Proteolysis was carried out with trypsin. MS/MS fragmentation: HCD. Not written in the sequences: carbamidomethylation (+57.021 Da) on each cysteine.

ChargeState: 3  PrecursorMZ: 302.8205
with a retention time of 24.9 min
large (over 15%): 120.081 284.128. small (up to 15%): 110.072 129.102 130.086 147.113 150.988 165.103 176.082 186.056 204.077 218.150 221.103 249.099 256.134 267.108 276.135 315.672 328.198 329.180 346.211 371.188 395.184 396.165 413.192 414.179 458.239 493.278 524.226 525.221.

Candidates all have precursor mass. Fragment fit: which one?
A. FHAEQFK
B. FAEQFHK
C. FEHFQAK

The answer is C. Matched b and y ions: 1 for A, 1 for B and 6 for C.

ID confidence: very strong
Fragment assignments:
mz,ion
147.11,y1
218.15,y2
346.21,y3
493.28,y4
315.67,y5^2
414.18,b3
129.10,y1-18
130.09,y1-17
328.20,y3-18
329.18,y3-17
371.19,y6-18^2
396.17,b3-18
413.19,internal HFQ
110.07,H immonium
120.08,F immonium